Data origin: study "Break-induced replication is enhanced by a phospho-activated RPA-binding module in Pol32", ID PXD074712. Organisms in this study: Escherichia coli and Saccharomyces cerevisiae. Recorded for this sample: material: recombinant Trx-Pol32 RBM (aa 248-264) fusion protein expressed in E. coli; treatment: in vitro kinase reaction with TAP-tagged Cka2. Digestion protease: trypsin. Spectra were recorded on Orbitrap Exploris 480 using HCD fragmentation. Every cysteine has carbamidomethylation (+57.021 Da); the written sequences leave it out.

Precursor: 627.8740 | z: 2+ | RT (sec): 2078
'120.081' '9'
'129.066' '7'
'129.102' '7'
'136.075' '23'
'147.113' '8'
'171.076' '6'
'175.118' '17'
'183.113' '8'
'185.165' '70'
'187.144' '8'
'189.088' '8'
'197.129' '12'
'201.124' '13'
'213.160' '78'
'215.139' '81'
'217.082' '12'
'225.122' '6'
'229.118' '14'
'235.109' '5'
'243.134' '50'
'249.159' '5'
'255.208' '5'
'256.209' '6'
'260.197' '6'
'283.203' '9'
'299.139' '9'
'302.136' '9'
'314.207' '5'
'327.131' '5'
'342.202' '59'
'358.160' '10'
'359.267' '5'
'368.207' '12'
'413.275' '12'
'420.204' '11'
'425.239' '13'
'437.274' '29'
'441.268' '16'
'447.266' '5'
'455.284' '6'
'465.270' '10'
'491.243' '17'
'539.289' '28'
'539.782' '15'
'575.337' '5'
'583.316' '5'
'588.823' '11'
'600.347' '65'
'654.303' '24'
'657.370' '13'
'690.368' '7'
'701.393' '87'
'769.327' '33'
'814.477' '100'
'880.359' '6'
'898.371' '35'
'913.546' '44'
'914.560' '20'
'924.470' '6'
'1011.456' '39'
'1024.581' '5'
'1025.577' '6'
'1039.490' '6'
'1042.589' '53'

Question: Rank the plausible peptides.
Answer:
1. VLEVITPTQVR, 99%

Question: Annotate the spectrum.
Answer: 175.118 [y1]; 185.165 [a2]; 187.144 [internal-IT-CO]; 197.129 [internal-IT-H2O]; 201.124 [internal-EV-CO]; 213.160 [b2]; 215.139 [internal-IT]; 225.122 [internal-LE-H2O]; 229.118 [internal-EV]; 243.134 [internal-LE]; 314.207 [a3]; 342.202 [b3]; 413.275 [a4]; 441.268 [b4]; 455.284 [internal-LEVI]; 583.316 [y5-NH3]; 600.347 [y5]; 701.393 [y6]; 814.477 [y7]; 913.546 [y8]; 1024.581 [y9-H2O]; 1025.577 [y9-H2O iso1]; 1042.589 [y9]

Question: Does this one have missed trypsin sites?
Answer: None present.

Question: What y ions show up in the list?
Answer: y1, y5, y6, y7, y8 and y9.

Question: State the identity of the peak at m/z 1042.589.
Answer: The ion observed at m/z 1042.589 is y9. It represents the last 9 residues (EVITPTQVR), charge 1+.

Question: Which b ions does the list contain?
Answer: b2, b3 and b4.